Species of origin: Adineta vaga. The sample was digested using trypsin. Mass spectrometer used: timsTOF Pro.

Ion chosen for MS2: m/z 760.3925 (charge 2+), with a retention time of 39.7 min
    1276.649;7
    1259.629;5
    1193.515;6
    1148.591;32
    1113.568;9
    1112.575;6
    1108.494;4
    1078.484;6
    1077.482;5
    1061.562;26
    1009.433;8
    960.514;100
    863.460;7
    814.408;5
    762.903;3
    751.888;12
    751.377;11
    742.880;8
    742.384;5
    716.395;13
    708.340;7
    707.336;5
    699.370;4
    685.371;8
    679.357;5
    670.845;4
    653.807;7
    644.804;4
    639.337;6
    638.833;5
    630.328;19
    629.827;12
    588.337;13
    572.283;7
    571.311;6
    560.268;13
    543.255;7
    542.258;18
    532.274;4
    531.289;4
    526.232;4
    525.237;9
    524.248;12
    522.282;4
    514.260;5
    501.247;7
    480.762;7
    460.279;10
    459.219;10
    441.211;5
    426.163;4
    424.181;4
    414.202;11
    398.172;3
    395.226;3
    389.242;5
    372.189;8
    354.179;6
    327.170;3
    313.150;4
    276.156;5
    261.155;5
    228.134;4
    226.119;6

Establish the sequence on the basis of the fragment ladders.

Taking the precursor at m/z 760.3925 with its charge of 2+, we get a neutral mass of 1518.770 Da.

With water plus a proton (19.018) as the starting point, the y ladder from the C-terminus reads:
y2 276.156: +257.138 = perhaps E + K, or R + T (order unknown)
y3 389.242: +113.086 = L/I
y4 460.279: +71.037 = A
y5 588.337: +128.058 = Q
y6 716.395: +128.058 = Q
y7 863.460: +147.065 = F
y8 960.514: +97.054 = P
y9 1061.562: +101.048 = T
y10 1148.591: +87.029 = S
y11 1276.649: +128.058 = Q
The gap from the last y ion to the whole peptide (MH+) is 243.13, which corresponds to perhaps D + K, or R + S (order unknown)

b ladder as read from the N-terminus, with a proton (1.007) as the base:
b? 372.189: +371.182 = a gap of unknown composition
b? 459.219: +87.030 = S
b? 560.268: +101.049 = T

Putting the steps together: [243.13]QSTPFQQAL[257.138]. This is not a full sequence. Any L could be I.

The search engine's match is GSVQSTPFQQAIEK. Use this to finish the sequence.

Gap 243.13 -> GSV (243.122)
Gap 257.138 -> EK (257.138)
Its calculated mass is 1518.768 Da, and the precursor gives 1518.770.

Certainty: 0.99
What each peak is:
226.119: b3-H2O
228.134: internal-VQ
276.156: y2
354.179: b4-H2O
372.189: b4
389.242: y3
414.202: internal-QSTP
441.211: b5-H2O
459.219: b5
460.279: y4
480.762: y8^2+
501.247: internal-PFQQ
522.282: y9-H2O^2+
531.289: y9^2+
532.274: a6
542.258: b6-H2O
560.268: b6
571.311: y5-NH3
572.283: internal-PFQQA
588.337: y5
629.827: y11-H2O^2+
630.328: y11-NH3^2+
638.833: y11^2+
639.337: y11^2+ 13C
679.357: y12-H2O^2+
685.371: internal-PFQQAI
699.370: y6-NH3
716.395: y6
751.377: parent-H2O^2+
751.888: parent-NH3^2+
863.460: y7
960.514: y8
1061.562: y9
1148.591: y10
1259.629: y11-NH3
1276.649: y11